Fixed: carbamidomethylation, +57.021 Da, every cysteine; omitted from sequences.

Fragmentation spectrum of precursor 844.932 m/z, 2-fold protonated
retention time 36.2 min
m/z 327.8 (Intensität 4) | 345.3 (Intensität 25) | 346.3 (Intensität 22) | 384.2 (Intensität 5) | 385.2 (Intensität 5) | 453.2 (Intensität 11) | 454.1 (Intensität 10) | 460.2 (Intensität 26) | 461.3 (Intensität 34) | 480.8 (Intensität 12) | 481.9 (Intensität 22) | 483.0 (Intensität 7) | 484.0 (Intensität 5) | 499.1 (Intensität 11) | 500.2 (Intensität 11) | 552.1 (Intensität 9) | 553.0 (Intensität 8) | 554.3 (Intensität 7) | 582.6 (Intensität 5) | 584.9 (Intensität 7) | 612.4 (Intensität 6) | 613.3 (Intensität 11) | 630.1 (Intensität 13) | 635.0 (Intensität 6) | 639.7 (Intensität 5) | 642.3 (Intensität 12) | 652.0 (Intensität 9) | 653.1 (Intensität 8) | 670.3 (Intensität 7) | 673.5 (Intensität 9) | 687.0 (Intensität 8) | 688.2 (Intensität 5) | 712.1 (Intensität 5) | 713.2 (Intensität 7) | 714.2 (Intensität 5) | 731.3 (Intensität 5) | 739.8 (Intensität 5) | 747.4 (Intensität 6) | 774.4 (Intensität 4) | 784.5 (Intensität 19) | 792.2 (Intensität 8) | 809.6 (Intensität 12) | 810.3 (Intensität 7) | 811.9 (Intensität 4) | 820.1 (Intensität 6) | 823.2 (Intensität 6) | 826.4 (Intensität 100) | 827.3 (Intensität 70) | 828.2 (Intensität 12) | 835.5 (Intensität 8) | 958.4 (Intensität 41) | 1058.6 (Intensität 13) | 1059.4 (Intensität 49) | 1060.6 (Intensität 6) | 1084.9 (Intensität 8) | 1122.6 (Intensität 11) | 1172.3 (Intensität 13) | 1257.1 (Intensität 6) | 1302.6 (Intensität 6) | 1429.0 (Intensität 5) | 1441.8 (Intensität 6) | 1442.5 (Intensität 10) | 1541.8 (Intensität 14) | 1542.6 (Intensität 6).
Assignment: MSALNITPDDVSNAIK
Probability: 90%
Calculated mass: 1687.8451 Da
Matched intensity: 20%
Bond coverage: 3 of 15
From protein: Transporter, hydrophobe/amphiphile efflux-1 (HAE1) family (Amuc_2030, B2UP69)
Position in protein: 193-208
Fragment matches: 499.1 (b5-18); 500.2 (b5-17); 613.3 (y6-18 or b6-17); 630.1 (b6); 713.2 (b7-18); 731.3 (b7); 810.3 (b8-18); 958.4 (y9); 1059.4 (y10); 1172.3 (y11)

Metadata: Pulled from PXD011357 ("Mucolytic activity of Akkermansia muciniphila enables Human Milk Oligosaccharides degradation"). The sample derives from Akkermansia muciniphila ATCC BAA-835. Digestion protease: trypsin. Fragment spectra were generated by CID and measured on LTQ Orbitrap. The fragment scans are low resolution (about ±0.5 m/z).